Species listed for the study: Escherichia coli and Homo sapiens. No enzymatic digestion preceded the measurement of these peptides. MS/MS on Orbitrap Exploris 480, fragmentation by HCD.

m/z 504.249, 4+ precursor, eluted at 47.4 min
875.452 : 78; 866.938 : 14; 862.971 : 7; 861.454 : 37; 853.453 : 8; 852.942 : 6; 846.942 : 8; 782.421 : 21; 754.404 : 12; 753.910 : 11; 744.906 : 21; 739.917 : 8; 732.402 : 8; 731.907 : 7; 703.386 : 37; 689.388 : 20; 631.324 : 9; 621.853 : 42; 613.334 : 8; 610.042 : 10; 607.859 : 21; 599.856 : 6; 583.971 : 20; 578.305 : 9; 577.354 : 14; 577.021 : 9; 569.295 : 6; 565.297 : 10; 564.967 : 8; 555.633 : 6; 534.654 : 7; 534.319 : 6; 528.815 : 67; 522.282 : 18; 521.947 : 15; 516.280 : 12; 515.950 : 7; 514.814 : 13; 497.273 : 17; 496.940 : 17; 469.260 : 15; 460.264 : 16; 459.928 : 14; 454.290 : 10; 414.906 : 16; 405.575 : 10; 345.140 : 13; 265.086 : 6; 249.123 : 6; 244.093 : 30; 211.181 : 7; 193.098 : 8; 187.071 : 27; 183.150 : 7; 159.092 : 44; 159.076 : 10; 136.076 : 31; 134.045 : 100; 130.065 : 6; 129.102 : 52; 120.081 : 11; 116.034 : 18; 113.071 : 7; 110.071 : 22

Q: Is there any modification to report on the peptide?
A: No modification to report.

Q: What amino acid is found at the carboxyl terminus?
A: Aspartate [D].

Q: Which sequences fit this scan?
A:
1. FRRKAFLHWYTGEGMD (99%)

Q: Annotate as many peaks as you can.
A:
* 110.07 = imm H
* 116.03 = y1-H2O
* 120.08 = imm F
* 134.05 = y1
* 136.08 = imm Y
* 159.08 = TG internal
* 159.09 = imm W
* 187.07 = GE internal
* 244.09 = GEG internal
* 265.09 = y2
* 345.14 = TGEG internal
* 414.91 = b9+++
* 469.26 = b10+++
* 521.95 = b12+++
* 522.28 = b12+++ isotope
* 528.82 = b8++
* 564.97 = b13+++
* 565.30 = b13+++ isotope
* 583.97 = b14+++
* 621.85 = b9++
* 703.39 = b10++
* 744.91 = b11-H2O++
* 753.91 = b11++
* 782.42 = b12++
* 846.94 = b13++
* 866.94 = b14-NH3++
* 875.45 = b14++

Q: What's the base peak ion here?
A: The ion observed at m/z 134.045 is y1. It represents the last residue (D), charge 1+.

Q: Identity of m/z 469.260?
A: m/z 469.260 is b10+++: the first 10 residues (FRRKAFLHWY), charge 3+.

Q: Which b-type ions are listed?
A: b8, b9, b10, b11, b12, b13 and b14.

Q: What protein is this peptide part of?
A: Tubulin beta-3 chain (TUBB3, Q13509, Homo sapiens), residues 389 to 404; it is shared, with other genes numbering 7.